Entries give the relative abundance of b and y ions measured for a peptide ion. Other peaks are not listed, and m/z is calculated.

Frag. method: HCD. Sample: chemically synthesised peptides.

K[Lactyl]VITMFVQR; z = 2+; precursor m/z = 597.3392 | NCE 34
175.119, 8% y1; 300.192, 24% b2; 303.178, 3% y2; 402.246, 4% y3; 413.276, 6% b3
514.324, 1% b4; 549.314, 11% y4; 680.355, 15% y5; 781.403, 53% y6; 894.487, 100% y7
993.555, 16% y8

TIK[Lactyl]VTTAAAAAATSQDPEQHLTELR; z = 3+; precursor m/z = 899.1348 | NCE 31
175.119, 26% y1; 215.139, 23% b2; 288.203, 24% y2; 384.722, 1% y6^2+; 394.232, 1% b7^2+
415.255, 71% b3; 417.246, 5% y3; 429.750, 1% b8^2+; 465.269, 2% b9^2+; 514.324, 10% b4
518.293, 29% y4; 561.799, 8% y9^2+; 631.377, 8% y5; 726.857, 11% y12^2+; 768.436, 24% y6
777.381, 2% y13^2+; 787.456, 1% b7; 812.900, 3% y14^2+; 848.418, 6% y15^2+; 858.493, 3% b8
883.937, 8% y16^2+; 896.495, 5% y7; 900.455, 100% b18^2+; 919.456, 20% y17^2+; 954.974, 12% y18^2+
990.493, 9% y19^2+; 1025.537, 1% y8; 1033.013, 1% b20^2+; 1041.016, 5% y20^2+; 1089.556, 1% b21^2+
1091.540, 19% y21^2+; 1122.590, 50% y9; 1141.075, 13% y22^2+; 1237.617, 4% y10; 1241.133, 8% y23^2+
1297.675, 1% y24^2+; 1365.676, 2% y11; 1452.708, 9% y12; 1553.755, 11% y13; 1624.792, 9% y14
1695.830, 4% y15; 1766.867, 2% y16

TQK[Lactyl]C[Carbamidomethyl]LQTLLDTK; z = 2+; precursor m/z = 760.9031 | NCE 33
147.113, 27% y1; 230.114, 85% b2; 248.160, 100% y2; 363.187, 60% y3; 430.230, 63% b3
476.271, 54% y4; 589.356, 42% y5; 690.403, 72% y6; 818.462, 47% y7; 931.546, 74% y8

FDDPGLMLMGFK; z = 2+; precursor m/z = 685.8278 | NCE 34
147.113, 16% y1; 263.103, 40% b2; 294.181, 11% y2; 351.203, 31% y3; 378.130, 29% b3
482.243, 37% y4; 497.267, 28% y9^2+; 532.204, 3% b5; 595.327, 33% y5; 645.288, 4% b6
726.368, 47% y6; 839.452, 24% y7; 889.412, 2% b8; 896.473, 61% y8; 993.526, 100% y9
1108.553, 19% y10; 1223.580, 18% y11

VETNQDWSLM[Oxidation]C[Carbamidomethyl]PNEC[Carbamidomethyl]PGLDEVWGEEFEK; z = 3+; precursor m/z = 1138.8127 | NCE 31
147.113, 33% y1; 229.118, 48% b2; 276.155, 22% y2; 330.166, 11% b3; 423.224, 12% y3
444.209, 8% b4; 462.709, 4% y7^2+; 552.266, 27% y4; 681.309, 13% y5; 738.330, 100% y6
767.857, 30% y13^2+; 873.374, 52% b7; 924.410, 97% y7; 960.406, 14% b8; 1152.521, 5% y9
1267.548, 46% y10; 1380.632, 22% y11; 1437.653, 3% y12; 1534.706, 49% y13

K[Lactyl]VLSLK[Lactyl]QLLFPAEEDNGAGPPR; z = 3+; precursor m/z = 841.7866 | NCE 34
175.119, 7% y1; 272.172, 2% y2; 300.192, 9% b2; 369.224, 10% y3; 407.258, 19% b6^2+
413.276, 8% b3; 426.246, 14% y4; 471.287, 7% b7^2+; 497.283, 3% y5; 500.308, 3% b4
527.829, 8% b8^2+; 554.305, 7% y6; 605.278, 18% y12^2+; 613.392, 7% b5; 668.347, 22% y7
678.813, 5% y13^2+; 783.374, 12% y8; 813.508, 9% b6; 912.417, 16% y9; 941.567, 23% b7
1041.460, 18% y10; 1054.651, 12% b8; 1112.497, 20% y11; 1167.735, 2% b9; 1209.549, 100% y12
1314.803, 1% b10; 1356.618, 25% y13; 1469.702, 5% y14; 1582.786, 1% y15

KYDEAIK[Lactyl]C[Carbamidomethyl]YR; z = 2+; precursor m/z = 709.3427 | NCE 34
175.119, 100% y1; 292.166, 22% b2; 338.182, 16% y2; 406.210, 18% y5^2+; 407.193, 19% b3
536.235, 6% b4; 607.272, 11% b5; 720.356, 12% b6; 920.472, 10% b7

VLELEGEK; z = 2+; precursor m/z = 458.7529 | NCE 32
147.113, 12% y1; 213.160, 35% b2; 276.155, 3% y2; 288.155, 1% y5^2+; 333.177, 19% y3
342.202, 4% b3; 409.219, 4% y7^2+; 462.219, 12% y4; 575.304, 34% y5; 584.329, 1% b5
641.350, 1% b6; 704.346, 100% y6; 817.430, 46% y7

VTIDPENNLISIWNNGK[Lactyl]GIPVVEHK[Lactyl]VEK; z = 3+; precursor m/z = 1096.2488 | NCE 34
147.113, 13% y1; 201.123, 32% b2; 276.155, 6% y2; 314.207, 4% b3; 375.224, 4% y3
429.234, 7% b4; 568.819, 15% y9^2+; 575.340, 14% y4; 712.399, 22% y5; 841.441, 13% y6
883.416, 7% b8; 940.510, 16% y7; 996.500, 7% b9; 1136.631, 100% y9; 1249.715, 5% y10
1306.737, 17% y11; 1543.812, 5% y26^2+; 1563.874, 6% y13; 1791.960, 6% y15

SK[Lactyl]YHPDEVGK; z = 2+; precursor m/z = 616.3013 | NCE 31
147.113, 43% y1; 204.134, 73% y2; 274.140, 2% y5^2+; 288.155, 73% b2; 303.203, 25% y3
322.666, 1% y6^2+; 391.196, 11% y7^2+; 400.682, 1% b6^2+; 432.245, 16% y4; 451.219, 27% b3
465.204, 1% b7^2+; 472.727, 8% y8^2+; 547.272, 7% y5; 572.785, 5% y9^2+; 588.278, 34% b4
644.325, 100% y6; 685.330, 1% b5; 781.384, 24% y7; 800.357, 8% b6; 929.400, 19% b7
944.447, 37% y8; 1028.468, 17% b8; 1085.490, 14% b9; 1144.563, 1% y9